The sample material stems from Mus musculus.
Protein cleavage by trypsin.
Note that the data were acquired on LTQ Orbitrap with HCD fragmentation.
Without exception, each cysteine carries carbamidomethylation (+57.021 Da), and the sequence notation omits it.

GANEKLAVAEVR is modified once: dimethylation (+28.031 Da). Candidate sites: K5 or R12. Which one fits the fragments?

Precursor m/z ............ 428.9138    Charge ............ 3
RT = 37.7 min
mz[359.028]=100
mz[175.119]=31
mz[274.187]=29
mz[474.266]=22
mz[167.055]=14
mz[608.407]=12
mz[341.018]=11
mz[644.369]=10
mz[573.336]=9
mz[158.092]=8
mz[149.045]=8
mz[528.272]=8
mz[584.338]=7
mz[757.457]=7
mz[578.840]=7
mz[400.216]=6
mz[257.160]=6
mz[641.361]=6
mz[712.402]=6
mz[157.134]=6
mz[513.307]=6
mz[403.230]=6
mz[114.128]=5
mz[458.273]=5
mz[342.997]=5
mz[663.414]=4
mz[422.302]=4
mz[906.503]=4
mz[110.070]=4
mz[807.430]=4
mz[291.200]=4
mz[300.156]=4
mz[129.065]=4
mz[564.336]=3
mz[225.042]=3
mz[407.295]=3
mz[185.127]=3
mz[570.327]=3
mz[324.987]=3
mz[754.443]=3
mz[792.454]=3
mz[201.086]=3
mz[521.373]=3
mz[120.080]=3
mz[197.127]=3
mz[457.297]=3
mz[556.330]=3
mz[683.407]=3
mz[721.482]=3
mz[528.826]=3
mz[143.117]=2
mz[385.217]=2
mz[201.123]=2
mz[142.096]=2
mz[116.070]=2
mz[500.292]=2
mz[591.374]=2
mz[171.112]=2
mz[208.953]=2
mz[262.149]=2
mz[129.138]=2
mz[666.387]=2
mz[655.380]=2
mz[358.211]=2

y1 at 175.119, y2 at 274.187 and y4 at 474.266 will fit K5 but will not fit R12. GANEK(me2)LAVAEVR, modified at K5.

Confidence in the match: very likely
Fragment ions: 175.119 = y1, 274.187 = y2, 474.266 = y4, 644.369 = y6, 573.336 = y5, 158.092 = y1-NH3, 528.272 = b5, 757.457 = y7, 578.840 = y10++, 400.216 = int(NEK(me2)), 257.160 = y2-NH3, 641.361 = b6, 712.402 = b7, 513.307 = y9-NH3++, 403.230 = y3, 300.156 = int(VAE), 129.065 = b2, 570.327 = y10-NH3++, 457.297 = y8++, 385.217 = y3-H2O